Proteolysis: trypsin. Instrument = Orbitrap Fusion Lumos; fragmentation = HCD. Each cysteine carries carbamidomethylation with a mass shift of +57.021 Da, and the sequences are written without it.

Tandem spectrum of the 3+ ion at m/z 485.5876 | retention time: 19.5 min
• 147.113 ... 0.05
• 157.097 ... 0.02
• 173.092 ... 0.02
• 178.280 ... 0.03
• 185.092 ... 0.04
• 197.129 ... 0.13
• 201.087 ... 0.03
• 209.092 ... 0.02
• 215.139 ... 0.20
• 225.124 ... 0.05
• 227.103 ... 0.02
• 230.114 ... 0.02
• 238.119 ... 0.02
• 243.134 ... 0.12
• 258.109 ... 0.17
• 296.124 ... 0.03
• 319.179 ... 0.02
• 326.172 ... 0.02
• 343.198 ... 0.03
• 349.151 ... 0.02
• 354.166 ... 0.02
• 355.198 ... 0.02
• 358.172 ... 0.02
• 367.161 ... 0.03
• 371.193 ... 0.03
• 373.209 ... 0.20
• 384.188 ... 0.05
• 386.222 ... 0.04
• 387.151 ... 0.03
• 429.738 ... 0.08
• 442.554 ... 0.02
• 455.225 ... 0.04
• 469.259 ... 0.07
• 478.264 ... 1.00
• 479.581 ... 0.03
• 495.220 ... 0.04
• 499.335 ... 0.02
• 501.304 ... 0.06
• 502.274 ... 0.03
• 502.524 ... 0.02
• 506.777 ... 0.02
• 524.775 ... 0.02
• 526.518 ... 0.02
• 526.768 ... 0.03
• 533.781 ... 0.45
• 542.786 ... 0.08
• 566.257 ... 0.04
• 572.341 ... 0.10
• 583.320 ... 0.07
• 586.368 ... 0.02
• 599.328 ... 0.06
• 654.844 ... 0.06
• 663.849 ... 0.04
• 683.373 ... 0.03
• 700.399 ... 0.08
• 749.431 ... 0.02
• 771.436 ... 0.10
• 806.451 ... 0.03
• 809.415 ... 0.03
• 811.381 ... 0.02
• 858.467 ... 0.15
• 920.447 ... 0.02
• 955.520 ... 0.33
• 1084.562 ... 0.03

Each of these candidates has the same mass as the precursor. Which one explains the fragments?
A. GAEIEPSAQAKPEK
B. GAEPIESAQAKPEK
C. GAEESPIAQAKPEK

Selected: A, GAEIEPSAQAKPEK. Matched b and y ion counts: 17 for A, 12 for B and 11 for C.

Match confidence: 99%
Peak identities:
mz,ion
147.113,y1
157.097,int PS-CO
173.092,int AE-CO
185.092,int PS
201.087,int AE
209.092,int EP-H2O
215.139,int EI-CO
225.124,int EI-H2O
227.103,int EP
230.114,a3
243.134,int EI
258.109,b3
343.198,a4
355.198,y3-H2O
358.172,int SAQA
371.193,b4
373.209,y3
384.188,int PSAQ
386.222,y7++
429.738,y8++
455.225,int PSAQA
469.259,y9-H2O++
478.264,y9++
479.581,prec-H2O+++
501.304,y4
533.781,y10-H2O++
542.786,y10++
572.341,y5
583.320,int PSAQAK
599.328,y11++
654.844,y12-H2O++
663.849,y12++
683.373,y6-NH3
700.399,y6
771.436,y7
858.467,y8
955.520,y9
1084.562,y10